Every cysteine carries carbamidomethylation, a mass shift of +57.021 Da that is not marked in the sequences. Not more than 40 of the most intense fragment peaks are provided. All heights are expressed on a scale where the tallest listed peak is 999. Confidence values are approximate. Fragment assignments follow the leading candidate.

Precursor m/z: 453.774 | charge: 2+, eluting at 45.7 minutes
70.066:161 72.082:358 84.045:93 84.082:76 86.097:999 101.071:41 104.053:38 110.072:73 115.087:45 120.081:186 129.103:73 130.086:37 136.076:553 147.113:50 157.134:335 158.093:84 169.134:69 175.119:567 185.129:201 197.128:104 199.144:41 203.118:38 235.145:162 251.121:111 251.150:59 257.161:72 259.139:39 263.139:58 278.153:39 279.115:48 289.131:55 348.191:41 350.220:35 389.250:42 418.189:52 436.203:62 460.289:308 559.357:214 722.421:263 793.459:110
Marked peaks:
175.119,y1 +R
389.250,y3 +IT
460.289,y4 +A
559.357,y5 +V
722.421,y6 +Y
793.459,y7 +A
185.129,b2 +LA
348.191,b3 +Y
158.093,y1-NH3
259.139,y2-NH3
157.134,a2
235.145,YV-CO internal
263.139,YV internal
72.082,Imm-V
86.097,Imm-L/I
136.076,Imm-Y
Putative IDs:
1) LAYVAITR (prob. 99%)
Modifications: none
Monoisotopic mass: 905.5335 Da
Share of listed intensity explained: 72%
Backbone bonds with an ion: 6 of 7
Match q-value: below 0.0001
Protein match: AAA ATPase (Pden_3625, A1B848)
Position in protein: 464-471
Organism: Paracoccus denitrificans

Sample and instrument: Sample: Paracoccus denitrificans PD1222. Protease: trypsin. Acquisition instrument: Q Exactive.